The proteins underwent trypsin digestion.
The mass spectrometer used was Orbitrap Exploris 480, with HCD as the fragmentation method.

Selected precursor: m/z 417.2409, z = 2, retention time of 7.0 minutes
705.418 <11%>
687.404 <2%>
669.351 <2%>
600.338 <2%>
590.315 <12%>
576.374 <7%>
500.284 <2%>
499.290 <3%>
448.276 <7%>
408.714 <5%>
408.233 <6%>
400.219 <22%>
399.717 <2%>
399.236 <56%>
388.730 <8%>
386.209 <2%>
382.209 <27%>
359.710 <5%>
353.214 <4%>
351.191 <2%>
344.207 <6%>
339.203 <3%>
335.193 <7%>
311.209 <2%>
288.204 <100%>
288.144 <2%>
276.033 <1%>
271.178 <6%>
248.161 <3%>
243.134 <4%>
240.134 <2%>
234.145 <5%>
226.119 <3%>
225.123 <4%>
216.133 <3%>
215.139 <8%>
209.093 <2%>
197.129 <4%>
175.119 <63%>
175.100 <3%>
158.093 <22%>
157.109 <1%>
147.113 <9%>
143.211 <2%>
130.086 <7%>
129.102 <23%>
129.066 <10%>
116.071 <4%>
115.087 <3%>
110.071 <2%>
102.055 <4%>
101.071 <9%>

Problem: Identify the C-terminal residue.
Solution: K, that is, lysine.

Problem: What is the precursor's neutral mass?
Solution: Mass (neutral) 832.467 Da, computed as (m/z − 1.00728) × 2.

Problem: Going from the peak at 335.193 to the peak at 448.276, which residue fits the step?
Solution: The difference is 113.083, which corresponds to leucine or isoleucine (L/I), residue mass 113.084.

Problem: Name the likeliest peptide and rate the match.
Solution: GAEKITSK [almost certain]

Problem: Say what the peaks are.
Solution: 147.113 (y_1); 234.145 (y_2); 335.193 (y_3); 448.276 (y_4); 576.374 (y_5); 705.418 (y_6); 353.214 (y_6^2); 388.730 (y_7^2); 129.066 (b_2); 386.209 (b_4); 499.290 (b_5); 600.338 (b_6); 129.102 (y_1-H2O); 130.086 (y_1-NH3); 216.133 (y_2-H2O); 687.404 (y_6-H2O); 344.207 (y_6-H2O^2); 669.351 (b_7-H2O); 101.071 (a_2); 408.233 (prec-H2O^2); 102.055 (E immonium)